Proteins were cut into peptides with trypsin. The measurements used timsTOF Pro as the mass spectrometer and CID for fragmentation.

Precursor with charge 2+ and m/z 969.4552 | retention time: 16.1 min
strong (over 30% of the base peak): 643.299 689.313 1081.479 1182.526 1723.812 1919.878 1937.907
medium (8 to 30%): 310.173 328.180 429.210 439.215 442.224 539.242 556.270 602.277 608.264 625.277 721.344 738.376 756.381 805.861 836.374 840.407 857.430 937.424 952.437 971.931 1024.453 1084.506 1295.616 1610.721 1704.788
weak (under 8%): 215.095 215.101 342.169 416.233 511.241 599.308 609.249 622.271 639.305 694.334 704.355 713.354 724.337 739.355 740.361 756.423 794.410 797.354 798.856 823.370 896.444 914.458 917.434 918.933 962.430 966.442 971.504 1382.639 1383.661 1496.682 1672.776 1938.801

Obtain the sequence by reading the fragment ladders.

Precursor m/z 969.4552 at 2+ works out to 1936.896 Da neutral mass.

With water plus a proton (19.018) as the starting point, the y ladder from the C-terminus reads:
y2 310.173: +291.155 = possibly K + Y
y3 439.215: +129.042 = E
y4 602.277: +163.062 = Y
y5 689.313: +87.036 = S
y6 836.374: +147.061 = F
y7 937.424: +101.050 = T
y8 1024.453: +87.029 = S
y9 1081.479: +57.026 = G
y10 1182.526: +101.047 = T
y11 1295.616: +113.090 = L/I
y12 1382.639: +87.023 = S
y13 1496.682: +114.043 = N
y14 1610.721: +114.039 = N
y15 1723.812: +113.091 = L/I
MH+ - last y ion: 214.09 = possibly D + V

The b series goes from the N-terminus, and its starting value is a proton (1.007):
b2 215.101: +214.094 = possibly D + V
b3 328.180: +113.079 = L/I
b4 442.224: +114.044 = N
b5 556.270: +114.046 = N
b6 643.299: +87.029 = S
b7 756.381: +113.082 = L/I
b8 857.430: +101.049 = T
b9 914.458: +57.028 = G

That gives <214.094>LNNSLTGSTFSYE<291.155>; these steps do not settle the rest. Read L as L or I.

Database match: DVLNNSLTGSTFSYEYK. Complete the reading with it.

Gap 214.094 -> DV (214.095)
Gap 291.155 -> YK (291.158)
Calculated mass 1936.905 Da; observed 1936.896 Da.

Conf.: near certain, 99%
Assigned peaks:
310.173	y2
439.215	y3
602.277	y4
689.313	y5
836.374	y6
937.424	y7
1024.453	y8
1081.479	y9
1182.526	y10
1295.616	y11
1382.639	y12
1496.682	y13
1610.721	y14
805.861	y14++
1723.812	y15
215.101	b2
328.180	b3
442.224	b4
556.270	b5
643.299	b6
756.381	b7
857.430	b8
914.458	b9
639.305	y11-H2O++
797.354	y14-NH3++
539.242	b5-NH3
738.376	b7-H2O
739.355	b7-NH3
840.407	b8-NH3
896.444	b9-H2O
1084.506	b11-H2O
1937.907	prec